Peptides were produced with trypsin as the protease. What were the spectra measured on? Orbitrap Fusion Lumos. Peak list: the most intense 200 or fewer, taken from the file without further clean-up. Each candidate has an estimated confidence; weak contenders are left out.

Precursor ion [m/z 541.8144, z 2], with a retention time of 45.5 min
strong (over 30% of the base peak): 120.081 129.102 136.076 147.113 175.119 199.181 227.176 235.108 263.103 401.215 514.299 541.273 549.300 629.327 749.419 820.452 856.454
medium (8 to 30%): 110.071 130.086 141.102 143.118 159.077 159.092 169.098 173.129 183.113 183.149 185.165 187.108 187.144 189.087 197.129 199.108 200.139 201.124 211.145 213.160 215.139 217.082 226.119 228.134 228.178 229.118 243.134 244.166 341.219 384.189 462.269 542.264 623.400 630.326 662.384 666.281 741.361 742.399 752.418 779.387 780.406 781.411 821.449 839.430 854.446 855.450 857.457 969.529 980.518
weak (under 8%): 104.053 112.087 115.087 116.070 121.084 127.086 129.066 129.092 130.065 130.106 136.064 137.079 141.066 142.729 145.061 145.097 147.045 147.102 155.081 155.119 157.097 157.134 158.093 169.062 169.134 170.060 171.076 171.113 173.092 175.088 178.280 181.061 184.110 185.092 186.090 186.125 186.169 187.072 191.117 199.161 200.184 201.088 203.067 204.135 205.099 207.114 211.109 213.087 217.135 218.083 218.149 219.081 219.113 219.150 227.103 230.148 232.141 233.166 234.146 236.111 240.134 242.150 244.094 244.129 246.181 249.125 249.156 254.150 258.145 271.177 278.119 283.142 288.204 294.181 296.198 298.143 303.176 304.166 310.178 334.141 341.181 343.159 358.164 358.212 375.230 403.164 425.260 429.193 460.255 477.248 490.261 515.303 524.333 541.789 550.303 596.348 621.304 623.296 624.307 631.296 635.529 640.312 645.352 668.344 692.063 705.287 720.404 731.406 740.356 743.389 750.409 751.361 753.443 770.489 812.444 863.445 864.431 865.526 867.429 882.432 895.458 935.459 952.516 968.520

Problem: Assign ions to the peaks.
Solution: 175.119 is y1, 304.166 is y2, 401.215 is y3, 514.299 is y4, 629.327 is y5, 856.454 is y7, 969.529 is y8, 227.176 is b2, 341.219 is b3, 158.093 is y1-NH3, 384.189 is y3-NH3, 839.430 is y7-NH3, 952.516 is y8-NH3, 199.181 is a2, 343.159 is internal NID, 112.087 is R-NH3 immonium, 200.184 is a2 isotope, 228.178 is b2 isotope, 515.303 is y4 isotope, 630.326 is y5 isotope, 857.457 is y7 isotope

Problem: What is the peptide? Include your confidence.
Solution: LLNIDIPER (0.99)

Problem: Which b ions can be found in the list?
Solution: b2 and b3.

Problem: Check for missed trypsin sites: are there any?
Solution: The peptide contains none.